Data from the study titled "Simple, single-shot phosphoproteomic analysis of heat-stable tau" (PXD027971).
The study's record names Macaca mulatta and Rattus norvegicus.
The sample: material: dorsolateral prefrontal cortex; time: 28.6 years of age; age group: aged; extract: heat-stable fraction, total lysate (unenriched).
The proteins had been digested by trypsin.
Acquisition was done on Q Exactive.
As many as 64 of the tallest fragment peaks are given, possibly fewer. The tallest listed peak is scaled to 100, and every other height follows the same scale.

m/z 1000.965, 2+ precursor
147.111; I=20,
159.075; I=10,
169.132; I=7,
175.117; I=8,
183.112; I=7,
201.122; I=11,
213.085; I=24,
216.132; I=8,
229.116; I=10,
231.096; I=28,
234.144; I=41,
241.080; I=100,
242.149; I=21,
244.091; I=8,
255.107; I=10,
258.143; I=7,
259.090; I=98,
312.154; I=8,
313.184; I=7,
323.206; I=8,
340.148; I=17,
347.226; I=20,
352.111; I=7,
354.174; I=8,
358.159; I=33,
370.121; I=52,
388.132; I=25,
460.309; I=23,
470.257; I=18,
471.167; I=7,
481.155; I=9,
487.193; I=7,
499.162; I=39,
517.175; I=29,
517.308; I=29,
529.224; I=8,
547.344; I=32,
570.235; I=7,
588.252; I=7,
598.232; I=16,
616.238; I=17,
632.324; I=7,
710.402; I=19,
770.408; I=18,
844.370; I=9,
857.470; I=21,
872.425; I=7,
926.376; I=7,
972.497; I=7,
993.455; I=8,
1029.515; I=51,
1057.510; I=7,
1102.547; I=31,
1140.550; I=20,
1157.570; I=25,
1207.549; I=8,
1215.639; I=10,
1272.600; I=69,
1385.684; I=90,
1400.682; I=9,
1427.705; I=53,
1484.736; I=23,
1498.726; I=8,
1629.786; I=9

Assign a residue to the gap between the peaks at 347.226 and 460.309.
Between the peaks lies a gap of 113.083, matching leucine or isoleucine (L/I), for which the residue mass is 113.084.

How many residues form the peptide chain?
17 residues.

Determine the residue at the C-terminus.
Lysine (K)

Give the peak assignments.
| m/z | ion |
|---|---|
| 147.111 | y1 +K |
| 234.144 | y2 +S |
| 347.226 | y3 +L |
| 460.309 | y4 +L |
| 547.344 | y5 +S |
| 710.402 | y6 +Y |
| 857.470 | y7 +F |
| 972.497 | y8 +D |
| 1029.515 | y9 +G |
| 1157.570 | y10 +Q |
| 1272.600 | y11 +D |
| 1385.684 | y12 +L |
| 259.090 | b2 +EE |
| 388.132 | b3 +E |
| 517.175 | b4 +E |
| 616.238 | b5 +V |
| 216.132 | y2-18 |
| 1140.550 | y10-17 |
| 241.080 | b2-18 |
| 370.121 | b3-18 |
| 499.162 | b4-18 |
| 598.232 | b5-18 |
| 231.096 | a2 |
| 183.112 | internal-SL-18 |
| 201.122 | internal-SL |
| 229.116 | internal-EV |
| 244.091 | internal-DQ |
| 340.148 | internal-EEV-18 |
| 358.159 | internal-EEV |

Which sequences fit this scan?
EEEEVLDQGDFYSLLSK
P(correct): 0.90

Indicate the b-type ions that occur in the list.
b2, b3, b4 and b5.

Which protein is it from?
Peptidyl-glycine alpha-amidating monooxygenase isoform a preproprotein (PAM, I0FS58, Macaca mulatta), residues 381 to 397.

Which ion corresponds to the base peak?
m/z 241.080 is labelled b2-18, which refers to the first 2 residues (EE), charge 1+ after loss of water.